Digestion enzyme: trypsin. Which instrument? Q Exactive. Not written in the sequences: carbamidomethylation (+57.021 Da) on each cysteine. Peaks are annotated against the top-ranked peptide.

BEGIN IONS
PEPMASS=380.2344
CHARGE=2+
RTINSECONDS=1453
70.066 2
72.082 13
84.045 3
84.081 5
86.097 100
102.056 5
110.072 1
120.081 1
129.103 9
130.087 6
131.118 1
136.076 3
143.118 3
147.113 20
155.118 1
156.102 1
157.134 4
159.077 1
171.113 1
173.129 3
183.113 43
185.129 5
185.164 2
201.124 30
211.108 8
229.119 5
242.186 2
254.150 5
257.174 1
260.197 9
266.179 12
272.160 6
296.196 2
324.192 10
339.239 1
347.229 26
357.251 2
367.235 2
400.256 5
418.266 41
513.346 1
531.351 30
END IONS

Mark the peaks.
147.113 y1 +K, 260.197 y2 +L, 347.229 y3 +S, 418.266 y4 +A, 531.351 y5 +L, 266.179 y5 2+, 229.119 b2 +EV, 129.103 y1-H2O, 130.087 y1-NH3, 242.186 y2-H2O, 400.256 y4-H2O, 257.174 y5-H2O 2+, 211.108 b2-H2O, 324.192 b3-H2O, 102.056 a1, 201.124 a2, 157.134 int(LA-CO), 159.077 int(AS), 185.129 int(LA), 254.150 int(LAS-H2O), 272.160 int(LAS), 72.082 imm V, 84.045 imm E-H2O, 84.081 imm K-NH3, 86.097 imm L/I

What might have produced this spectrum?
EVLASLK - very high, 99%